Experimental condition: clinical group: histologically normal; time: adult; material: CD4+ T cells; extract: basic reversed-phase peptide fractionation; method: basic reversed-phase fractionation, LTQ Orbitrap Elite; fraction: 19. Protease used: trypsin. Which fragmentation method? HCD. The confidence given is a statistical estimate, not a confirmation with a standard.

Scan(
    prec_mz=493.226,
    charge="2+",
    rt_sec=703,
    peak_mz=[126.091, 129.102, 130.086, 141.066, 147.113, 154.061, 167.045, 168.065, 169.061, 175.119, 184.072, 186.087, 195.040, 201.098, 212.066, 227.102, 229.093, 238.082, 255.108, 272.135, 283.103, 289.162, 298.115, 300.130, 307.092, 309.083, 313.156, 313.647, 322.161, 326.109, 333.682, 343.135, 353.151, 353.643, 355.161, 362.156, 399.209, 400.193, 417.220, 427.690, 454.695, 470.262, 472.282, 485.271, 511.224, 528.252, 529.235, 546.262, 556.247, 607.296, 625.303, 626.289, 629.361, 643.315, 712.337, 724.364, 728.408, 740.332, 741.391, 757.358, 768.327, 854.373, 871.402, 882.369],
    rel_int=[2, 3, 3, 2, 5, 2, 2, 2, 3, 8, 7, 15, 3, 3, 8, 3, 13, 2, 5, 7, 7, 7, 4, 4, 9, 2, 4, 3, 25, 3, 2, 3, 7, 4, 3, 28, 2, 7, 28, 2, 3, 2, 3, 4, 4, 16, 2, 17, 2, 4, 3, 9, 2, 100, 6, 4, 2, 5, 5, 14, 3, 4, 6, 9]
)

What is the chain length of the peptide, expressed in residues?
It contains 8 residues.

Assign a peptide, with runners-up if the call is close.
(+43.01)-ANNPEQNR (99%)

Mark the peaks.
y5 (643.315); y3 (417.220); y5^2 (322.161); y4 (546.262); y4-H2O (528.252); y6 (757.358); b2 (229.093); y5-NH3 (626.289); y1 (175.119); b2-NH3 (212.066); y2 (289.162); y3-NH3 (400.193); y2-NH3 (272.135); y7 (871.402); y6-NH3 (740.332); y5-H2O^2 (313.156); y7-NH3 (854.373); int. PEQ (355.161); y5-H2O (625.303); b3-NH3 (326.109); a2 (201.098); b3 (343.135); int. PE (227.102); y5-NH3^2 (313.647); y3-H2O (399.209); y4-NH3 (529.235); y7-NH3^2 (427.690)

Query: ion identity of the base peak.
The annotation at m/z 643.315 is y5, which stands for the last 5 residues (PEQNR), charge 1+.

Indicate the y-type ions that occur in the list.
y1, y2, y3, y4, y5, y6 and y7.